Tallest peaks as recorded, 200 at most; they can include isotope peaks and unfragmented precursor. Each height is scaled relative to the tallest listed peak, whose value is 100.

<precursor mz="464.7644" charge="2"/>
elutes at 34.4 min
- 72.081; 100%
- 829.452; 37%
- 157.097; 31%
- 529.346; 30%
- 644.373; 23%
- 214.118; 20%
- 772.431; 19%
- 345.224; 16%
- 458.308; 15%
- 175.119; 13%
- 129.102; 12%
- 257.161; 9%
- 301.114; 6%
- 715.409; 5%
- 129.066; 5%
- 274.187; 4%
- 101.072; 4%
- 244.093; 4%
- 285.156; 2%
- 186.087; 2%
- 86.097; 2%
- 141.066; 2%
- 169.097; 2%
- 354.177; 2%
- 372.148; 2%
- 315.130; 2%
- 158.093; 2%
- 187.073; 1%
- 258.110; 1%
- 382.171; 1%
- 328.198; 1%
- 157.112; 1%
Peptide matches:
  VGGADAIAVR (confidence 0.99)
Mods: none
Chemical formula: C39H69N13O13
Calculated mass: 927.5138 Da
Explained intensity: 98%
Order taken from the database: none
Peak labels: 72.081 -> Imm-V, 86.097 -> Imm-L/I, 101.072 -> internal GA-CO, 129.066 -> internal GA, 129.102 -> a2, 157.097 -> b2, 158.093 -> y1-NH3, 175.119 -> y1, 186.087 -> internal GGA, 187.073 -> internal AD, 214.118 -> b3, 244.093 -> internal GAD, 257.161 -> y2-NH3, 258.110 -> internal ADA, 274.187 -> y2, 285.156 -> b4, 301.114 -> internal GGAD, 315.130 -> internal GADA, 328.198 -> y3-NH3, 345.224 -> y3, 382.171 -> b5-H2O, 458.308 -> y4, 529.346 -> y5, 644.373 -> y6, 715.409 -> y7, 772.431 -> y8, 829.452 -> y9

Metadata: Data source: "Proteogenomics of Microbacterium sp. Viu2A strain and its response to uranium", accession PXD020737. Organism: Microbacterium sp. Proteins separated briefly by SDS-PAGE, excised as polyacrylamide bands, trypsin-digested; peptides analysed by nanoLC-MS/MS on a Q Exactive HF with a 180-min gradient. Recorded for this sample: strain: Viu2A. The protease here was trypsin. Tandem mass spectra were obtained on Q Exactive HF.